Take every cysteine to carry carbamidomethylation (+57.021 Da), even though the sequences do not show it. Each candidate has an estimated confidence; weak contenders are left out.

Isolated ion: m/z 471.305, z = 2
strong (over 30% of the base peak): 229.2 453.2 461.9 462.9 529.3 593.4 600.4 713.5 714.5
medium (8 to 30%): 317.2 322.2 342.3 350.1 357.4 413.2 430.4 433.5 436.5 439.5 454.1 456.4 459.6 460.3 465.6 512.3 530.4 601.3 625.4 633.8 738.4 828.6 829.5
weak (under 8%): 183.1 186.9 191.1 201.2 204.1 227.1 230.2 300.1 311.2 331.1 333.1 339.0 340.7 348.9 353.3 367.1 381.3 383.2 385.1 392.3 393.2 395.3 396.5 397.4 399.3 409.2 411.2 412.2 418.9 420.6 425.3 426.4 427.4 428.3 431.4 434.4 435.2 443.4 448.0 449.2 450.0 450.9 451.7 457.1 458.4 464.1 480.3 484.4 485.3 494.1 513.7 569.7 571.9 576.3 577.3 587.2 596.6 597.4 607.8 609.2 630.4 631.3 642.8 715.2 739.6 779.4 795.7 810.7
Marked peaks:
204.1: y2 +GK
317.2: y3 +I
529.3: y5 +LV
600.4: y6 +A
828.6: y8 +LD
227.1: b2 +LL
342.3: b3 +D
413.2: b4 +A
625.4: b6 +LV
738.4: b7 +I
300.1: y3-17
399.3: y4-17
512.3: y5-17
395.3: b4-18
461.9: precursor-18^2+
530.4: y5 isotope
601.3: y6 isotope
739.6: b7 isotope
829.5: y8 isotope
Rank 1: LLDALVIGK (tentative); LDLALVIGK (tentative)
Precursor neutral mass: 940.595 Da

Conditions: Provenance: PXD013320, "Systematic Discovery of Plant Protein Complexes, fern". Species sampled: Ceratopteris richardii. Digestion protease: trypsin. Mass spectrometer: Orbitrap Fusion. Fragment tolerance: 0.5 m/z.